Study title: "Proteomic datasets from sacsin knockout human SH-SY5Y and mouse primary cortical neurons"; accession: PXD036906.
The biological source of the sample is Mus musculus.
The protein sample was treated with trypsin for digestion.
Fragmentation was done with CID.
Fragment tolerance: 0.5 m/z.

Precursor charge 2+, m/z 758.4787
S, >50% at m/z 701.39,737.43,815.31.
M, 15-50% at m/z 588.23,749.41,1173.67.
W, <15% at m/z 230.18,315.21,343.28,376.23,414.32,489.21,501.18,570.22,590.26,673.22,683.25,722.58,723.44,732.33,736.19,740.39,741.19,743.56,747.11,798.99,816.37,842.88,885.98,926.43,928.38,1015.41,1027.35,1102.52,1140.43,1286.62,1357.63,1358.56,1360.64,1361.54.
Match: (+229.16)-LASSLPQTLK(+229.16), probability 99%
Modifications: a TMT 6/10/11-plex tag on the N-terminus and a TMT 6/10/11-plex tag on K10 | Chemical formula: C63[13C]8H124N14[15N]2O19 | Theoretical neutral mass: 1514.9438 Da | Precursor mass error: -0.6 ppm | Intensity explained: 62% | Backbone bonds with an ion: 8 of 9 | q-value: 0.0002 | Protein match: DNA repair protein XRCC4 (Xrcc4, Q924T3)
Peaks accounted for: 815.31 (y5), 701.39 (b5), 749.41 (precursor-H2O(2+)), 588.23 (b4), 1173.67 (y9), 376.23 (y1), 1102.52 (y8), 683.25 (b5-H2O), 928.38 (y6), 501.18 (b3), 816.37 (y5 13C), 343.28 (b1), 414.32 (b2), 1015.41 (y7), 1140.43 (b9), 590.26 (y3), 673.22 (a5), 489.21 (y2), 926.43 (b7), 1027.35 (b8), 315.21 (a1), 570.22 (b4-H2O)